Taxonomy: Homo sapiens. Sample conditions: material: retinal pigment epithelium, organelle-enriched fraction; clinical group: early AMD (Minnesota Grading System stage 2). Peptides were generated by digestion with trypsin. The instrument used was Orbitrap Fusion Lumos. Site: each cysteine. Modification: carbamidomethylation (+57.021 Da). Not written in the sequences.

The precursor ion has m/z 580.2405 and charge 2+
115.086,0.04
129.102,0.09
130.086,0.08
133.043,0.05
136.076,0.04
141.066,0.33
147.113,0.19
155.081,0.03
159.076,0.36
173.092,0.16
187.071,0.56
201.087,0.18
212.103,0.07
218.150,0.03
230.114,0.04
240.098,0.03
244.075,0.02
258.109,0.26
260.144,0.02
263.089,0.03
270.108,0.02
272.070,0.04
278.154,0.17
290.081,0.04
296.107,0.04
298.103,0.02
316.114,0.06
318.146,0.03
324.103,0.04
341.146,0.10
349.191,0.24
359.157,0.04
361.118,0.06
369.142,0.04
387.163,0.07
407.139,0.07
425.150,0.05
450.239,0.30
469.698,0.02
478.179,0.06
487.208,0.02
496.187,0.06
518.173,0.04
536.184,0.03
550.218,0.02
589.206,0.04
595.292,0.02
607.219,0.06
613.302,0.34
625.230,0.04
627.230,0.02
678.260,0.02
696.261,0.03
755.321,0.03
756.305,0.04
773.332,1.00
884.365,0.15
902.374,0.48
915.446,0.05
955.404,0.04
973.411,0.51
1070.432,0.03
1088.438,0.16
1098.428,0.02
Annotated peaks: y1+ +K 147.113, y2+ +M 278.154, y3+ +A 349.191, y4+ +T 450.239, y5+ +Y 613.302, y6+ +C 773.332, y7+ +E 902.374, y8+ +A 973.411, y8++ 487.208, y9+ +D 1088.438, b2+ +AD 187.071, b3+ +A 258.109, y1-H2O+ 129.102, y1-NH3+ 130.086, y2-H2O+ 260.144, y5-H2O+ 595.292, y6-H2O+ 755.321, y6-NH3+ 756.305, y7-H2O+ 884.365, y8-H2O+ 955.404, y9-H2O+ 1070.432, b3-H2O+ 240.098, b4-H2O+ 369.142, a2+ 159.076, a3+ 230.114, int. TA-H2O 155.081, int. TA 173.092, int. AE 201.087, int. EC-H2O 272.070, int. EC 290.081, int. CY-CO 296.107, int. DAE-H2O 298.103, int. DAE 316.114, int. CY 324.103, int. AEC 361.118, int. CYT-H2O 407.139, int. CYT 425.150, int. CYTA 496.187, imm(C(cam)) 133.043, imm(Y) 136.076
Best candidate: ADAECYTAMK (confidence 99%)
Formula: C47H74N12O18S2
Share of listed intensity explained: 83%
Bonds covered: 9 of 9
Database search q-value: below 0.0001
Precursor neutral mass: 1158.466 Da
Stretches of unproven order: none